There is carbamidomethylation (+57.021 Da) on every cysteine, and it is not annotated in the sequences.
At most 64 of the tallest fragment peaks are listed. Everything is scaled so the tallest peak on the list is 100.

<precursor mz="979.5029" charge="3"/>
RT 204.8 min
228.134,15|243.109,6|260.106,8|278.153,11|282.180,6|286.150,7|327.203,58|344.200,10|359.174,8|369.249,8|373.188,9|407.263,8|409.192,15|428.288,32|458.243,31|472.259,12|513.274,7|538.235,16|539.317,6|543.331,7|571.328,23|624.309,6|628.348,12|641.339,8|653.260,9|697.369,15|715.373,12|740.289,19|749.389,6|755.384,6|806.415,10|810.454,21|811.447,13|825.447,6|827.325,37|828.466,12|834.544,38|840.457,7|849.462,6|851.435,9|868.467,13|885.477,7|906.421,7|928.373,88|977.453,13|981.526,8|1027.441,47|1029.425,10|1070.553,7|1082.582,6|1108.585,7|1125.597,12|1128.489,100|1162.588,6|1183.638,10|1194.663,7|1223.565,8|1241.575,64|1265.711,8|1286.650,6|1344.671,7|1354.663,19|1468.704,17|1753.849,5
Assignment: VVQMLGSLGGQINK[Carbamyl]NLLTVTSSDEMMK
Conf.: 0.99
PTMs: carbamylation on K14; Molecular formula: C123H214N34O42S3; Calculated monoisotopic mass: 2935.4817 Da; Error: +1.8 ppm; Bonds covered: 21 of 26; Protein: DNA-dependent protein kinase catalytic subunit (PRKDC, P78527); Taxon: Homo sapiens
Identified fragments:
y2 278.153
y3 409.192
y4 538.235
y5 653.260
y6 740.289
y7 827.325
y8 928.373
y9 1027.441
y10 1128.489
y11 1241.575
y12 1354.663
y13 1468.704
y15 1753.849
b3 327.203
b4 458.243
b5 571.328
b6 628.348
b7 715.373
b8 828.466
b9 885.477
b11 1070.553
b12 1183.638
y11-H2O 1223.565
b7-H2O 697.369
b8-H2O 810.454
b8-NH3 811.447
b9-NH3 868.467
a5 543.331
int VQ 228.134
int GGQ 243.109
int QM 260.106
int NK[Carbamyl] 286.150
int VQM 359.174
int QML 373.188
int VQML 472.259
int INK[Carbamyl]N 513.274

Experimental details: The specimen is from Homo sapiens. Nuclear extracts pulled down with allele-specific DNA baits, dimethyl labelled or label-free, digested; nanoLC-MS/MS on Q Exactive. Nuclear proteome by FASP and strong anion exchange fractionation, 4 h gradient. Sample conditions: strain: LoVo. Protease for the digest: trypsin. Acquired with HCD fragmentation.